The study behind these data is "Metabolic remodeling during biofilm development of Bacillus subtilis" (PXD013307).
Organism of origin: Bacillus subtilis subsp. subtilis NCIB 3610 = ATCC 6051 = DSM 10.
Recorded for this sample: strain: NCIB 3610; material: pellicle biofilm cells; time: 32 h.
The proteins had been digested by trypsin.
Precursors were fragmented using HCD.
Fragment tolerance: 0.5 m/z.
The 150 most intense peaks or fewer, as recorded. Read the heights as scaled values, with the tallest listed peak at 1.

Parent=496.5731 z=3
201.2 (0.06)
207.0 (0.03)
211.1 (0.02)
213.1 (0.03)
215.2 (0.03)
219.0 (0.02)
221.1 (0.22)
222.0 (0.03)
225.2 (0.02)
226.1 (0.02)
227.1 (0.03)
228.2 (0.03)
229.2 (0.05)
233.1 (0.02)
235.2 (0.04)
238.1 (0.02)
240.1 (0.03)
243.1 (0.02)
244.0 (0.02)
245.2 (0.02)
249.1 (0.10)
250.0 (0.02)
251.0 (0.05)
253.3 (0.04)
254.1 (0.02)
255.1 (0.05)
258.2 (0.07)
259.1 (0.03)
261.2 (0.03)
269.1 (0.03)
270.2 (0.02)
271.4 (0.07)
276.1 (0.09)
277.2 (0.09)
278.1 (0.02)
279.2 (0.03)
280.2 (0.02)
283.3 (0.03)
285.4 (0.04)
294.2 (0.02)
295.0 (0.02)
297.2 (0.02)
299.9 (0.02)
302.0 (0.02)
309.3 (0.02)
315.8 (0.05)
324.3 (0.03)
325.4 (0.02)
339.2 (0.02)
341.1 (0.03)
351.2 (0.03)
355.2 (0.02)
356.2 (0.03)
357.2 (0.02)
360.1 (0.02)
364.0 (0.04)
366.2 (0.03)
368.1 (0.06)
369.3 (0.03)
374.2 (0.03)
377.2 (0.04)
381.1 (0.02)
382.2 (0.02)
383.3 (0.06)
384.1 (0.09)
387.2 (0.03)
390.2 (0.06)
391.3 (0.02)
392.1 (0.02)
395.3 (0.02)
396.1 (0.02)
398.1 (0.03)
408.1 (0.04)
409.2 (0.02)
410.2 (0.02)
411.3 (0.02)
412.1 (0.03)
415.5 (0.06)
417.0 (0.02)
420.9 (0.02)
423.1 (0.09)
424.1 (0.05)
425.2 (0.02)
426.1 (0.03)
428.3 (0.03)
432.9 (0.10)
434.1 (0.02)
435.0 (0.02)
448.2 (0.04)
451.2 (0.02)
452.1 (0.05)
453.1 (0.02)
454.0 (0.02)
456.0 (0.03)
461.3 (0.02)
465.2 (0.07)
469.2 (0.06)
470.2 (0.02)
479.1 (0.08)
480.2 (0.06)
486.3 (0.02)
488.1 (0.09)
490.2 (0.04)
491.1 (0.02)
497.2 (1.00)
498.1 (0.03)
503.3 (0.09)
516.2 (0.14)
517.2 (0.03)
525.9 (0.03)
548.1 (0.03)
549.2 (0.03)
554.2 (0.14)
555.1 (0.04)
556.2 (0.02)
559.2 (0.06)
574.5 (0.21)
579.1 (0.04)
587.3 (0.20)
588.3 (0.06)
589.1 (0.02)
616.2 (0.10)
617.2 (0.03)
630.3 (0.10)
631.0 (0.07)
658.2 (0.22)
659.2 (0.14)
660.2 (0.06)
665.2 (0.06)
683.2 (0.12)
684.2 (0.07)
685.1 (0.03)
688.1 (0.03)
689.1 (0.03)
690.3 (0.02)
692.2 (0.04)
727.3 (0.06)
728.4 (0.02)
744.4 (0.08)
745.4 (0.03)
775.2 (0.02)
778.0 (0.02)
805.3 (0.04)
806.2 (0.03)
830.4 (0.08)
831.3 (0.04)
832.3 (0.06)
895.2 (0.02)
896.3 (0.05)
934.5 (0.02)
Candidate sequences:
#1 MRVEAAFEMFEK	99%
Modified residues: none
Calculated mass: 1486.6949 Da
Share of listed intensity explained: 18%
Bond coverage: 8 of 11
Measured neutral mass: 1486.697 Da
Residues the ladder does not order: M1-V3, E11-K12
Matched peaks:
276.1 → y2
423.1 → y3
554.2 → y4
683.2 → y5
830.4 → y6
451.2 → y7²⁺
387.2 → b3
516.2 → b4
587.3 → b5
658.2 → b6
805.3 → b7
934.5 → b8
517.2 → b4 isotope
555.1 → y4 isotope
588.3 → b5 isotope
684.2 → y5 isotope
831.3 → y6 isotope